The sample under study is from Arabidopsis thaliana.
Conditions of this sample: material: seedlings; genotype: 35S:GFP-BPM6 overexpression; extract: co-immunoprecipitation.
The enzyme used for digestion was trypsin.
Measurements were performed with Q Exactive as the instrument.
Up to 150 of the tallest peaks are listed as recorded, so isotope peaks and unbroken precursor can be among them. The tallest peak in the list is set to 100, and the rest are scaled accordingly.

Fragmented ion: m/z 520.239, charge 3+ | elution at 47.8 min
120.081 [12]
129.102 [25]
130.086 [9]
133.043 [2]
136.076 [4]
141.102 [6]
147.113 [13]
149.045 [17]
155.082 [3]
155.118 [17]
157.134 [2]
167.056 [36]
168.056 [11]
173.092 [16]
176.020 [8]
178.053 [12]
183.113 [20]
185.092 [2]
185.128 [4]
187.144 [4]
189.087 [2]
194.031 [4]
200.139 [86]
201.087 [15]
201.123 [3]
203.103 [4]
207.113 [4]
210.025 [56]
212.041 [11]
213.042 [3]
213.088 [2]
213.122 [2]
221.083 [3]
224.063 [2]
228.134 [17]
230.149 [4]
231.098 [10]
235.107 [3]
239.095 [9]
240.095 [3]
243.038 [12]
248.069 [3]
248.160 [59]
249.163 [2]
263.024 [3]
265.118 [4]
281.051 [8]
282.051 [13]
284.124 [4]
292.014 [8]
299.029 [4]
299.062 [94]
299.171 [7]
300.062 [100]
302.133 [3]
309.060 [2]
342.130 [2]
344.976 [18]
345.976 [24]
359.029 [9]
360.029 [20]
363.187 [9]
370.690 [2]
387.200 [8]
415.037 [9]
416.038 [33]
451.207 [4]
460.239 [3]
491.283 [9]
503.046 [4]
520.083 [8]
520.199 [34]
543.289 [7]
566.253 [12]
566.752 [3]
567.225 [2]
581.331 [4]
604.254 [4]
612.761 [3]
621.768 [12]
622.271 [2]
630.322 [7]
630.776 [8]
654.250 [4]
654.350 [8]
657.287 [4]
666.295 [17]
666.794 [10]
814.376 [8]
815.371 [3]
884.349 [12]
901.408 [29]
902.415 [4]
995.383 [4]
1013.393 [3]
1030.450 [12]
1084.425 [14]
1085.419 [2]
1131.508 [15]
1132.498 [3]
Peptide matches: {"NLAETESC(cam)YKDTK": "99%"}
Monoisotopic mass: 1557.6981 Da; Backbone bonds with an ion: 11 of 12; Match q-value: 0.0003
Assignments: y1-H2O 129.102; y1-NH3 130.086; immonium C(cam) 133.043; immonium Y 136.076; y1 147.113; y3-H2O^2 173.092; a2 200.139; b2 228.134; y2-H2O 230.149; y2 248.160; y2 M+1 249.163; internal AET-H2O 284.124; b3 299.171; internal AET 302.133; y3 363.187; y7^2 451.207; y4 491.283; y9^2 566.253; y9^2 M+1 566.752; internal C(cam)YKD 567.225; y10-H2O^2 621.768; y10-H2O^2 M+1 622.271; y10^2 630.776; y5 654.350; y11-H2O^2 657.287; y11^2 666.295; y11^2 M+1 666.794; y6 814.376; y7 901.408; y7 M+1 902.415; y8 1030.450; y9 1131.508